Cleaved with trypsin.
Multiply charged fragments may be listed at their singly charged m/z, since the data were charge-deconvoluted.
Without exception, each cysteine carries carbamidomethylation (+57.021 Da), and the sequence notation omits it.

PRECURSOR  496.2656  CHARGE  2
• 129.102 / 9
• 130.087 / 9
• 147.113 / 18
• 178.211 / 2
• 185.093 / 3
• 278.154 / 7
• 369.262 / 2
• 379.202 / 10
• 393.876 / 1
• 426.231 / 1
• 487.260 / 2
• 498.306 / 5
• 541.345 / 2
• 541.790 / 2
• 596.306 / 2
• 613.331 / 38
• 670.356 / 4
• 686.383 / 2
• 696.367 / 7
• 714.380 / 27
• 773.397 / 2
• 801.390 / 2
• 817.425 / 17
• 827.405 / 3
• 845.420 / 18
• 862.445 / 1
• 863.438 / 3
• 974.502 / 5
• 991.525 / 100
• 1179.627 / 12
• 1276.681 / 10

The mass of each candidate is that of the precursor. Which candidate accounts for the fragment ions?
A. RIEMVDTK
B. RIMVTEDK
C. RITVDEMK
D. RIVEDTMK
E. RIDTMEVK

D.

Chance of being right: 99%
Matched peaks: 147.113 [y1] | 278.154 [y2] | 379.202 [y3] | 369.262 [b3] | 498.306 [b4] | 613.331 [b5] | 714.380 [b6] | 845.420 [b7] | 129.102 [y1-H2O] | 130.087 [y1-NH3] | 596.306 [b5-NH3] | 696.367 [b6-H2O] | 827.405 [b7-H2O] | 686.383 [a6] | 817.425 [a7] | 487.260 [p-H2O++] | 991.525 [p]